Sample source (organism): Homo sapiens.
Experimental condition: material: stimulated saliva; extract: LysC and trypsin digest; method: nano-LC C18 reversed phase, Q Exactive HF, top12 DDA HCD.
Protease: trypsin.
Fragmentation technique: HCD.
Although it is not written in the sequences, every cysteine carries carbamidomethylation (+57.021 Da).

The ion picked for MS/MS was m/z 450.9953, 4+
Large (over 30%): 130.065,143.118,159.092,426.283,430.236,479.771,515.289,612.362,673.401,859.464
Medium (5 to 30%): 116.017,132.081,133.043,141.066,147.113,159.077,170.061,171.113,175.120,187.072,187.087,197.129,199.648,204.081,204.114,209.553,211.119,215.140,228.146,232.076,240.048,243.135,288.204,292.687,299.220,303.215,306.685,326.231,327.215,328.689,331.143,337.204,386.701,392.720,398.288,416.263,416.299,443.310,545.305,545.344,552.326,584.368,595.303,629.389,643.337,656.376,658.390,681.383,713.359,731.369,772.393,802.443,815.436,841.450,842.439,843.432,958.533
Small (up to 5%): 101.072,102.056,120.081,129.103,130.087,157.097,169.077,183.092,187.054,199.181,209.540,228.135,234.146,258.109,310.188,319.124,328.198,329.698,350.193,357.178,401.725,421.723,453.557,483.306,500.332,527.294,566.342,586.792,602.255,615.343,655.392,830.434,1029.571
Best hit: ARVVWCAVGEQELRK (99%)
Chemical formula: C78H129N25O22S; Explained intensity: 74%; Backbone bonds with an ion: 13 of 14; Taxon: Homo sapiens; Precursor neutral mass: 1799.952 Da; Residues the ladder does not order: A1-R2
Interpreted peaks:
859.464 → y7
426.283 → b4
159.092 → W immonium
430.236 → y7^2+
479.771 → y8^2+
673.401 → y5
143.118 → int AV-CO
515.289 → y9^2+
612.362 → b5
398.288 → y3-H2O
133.043 → C(cam) immonium
232.076 → int CA
327.215 → b3
204.081 → int CA-CO
958.533 → y8
595.303 → y10^2+
416.299 → y3
584.368 → a5
843.432 → b7
228.146 → b2
545.344 → y4
171.113 → int AV
211.119 → b2-NH3
802.443 → y6
215.140 → int EL-CO
306.685 → b5^2+
842.439 → y7-NH3
772.393 → b6
299.220 → a3
159.077 → int GE-CO
187.072 → int GE
147.113 → y1
656.376 → y5-NH3
331.143 → int CAV
337.204 → y5^2+
328.689 → y5-NH3^2+
303.215 → y2
815.436 → a7
243.135 → int EL
392.720 → y6-H2O^2+
841.450 → y7-H2O
386.701 → b6^2+
102.056 → E immonium
129.103 → y1-H2O
310.188 → b3-NH3
586.792 → y10-NH3^2+
1029.571 → y9
157.097 → int VG
401.725 → y6^2+
527.294 → int QELR
228.135 → int AVG
328.198 → y5-H2O^2+
130.087 → y1-NH3
357.178 → int AVGE
421.723 → y7-NH3^2+
101.072 → Q immonium
655.392 → y5-H2O
258.109 → int EQ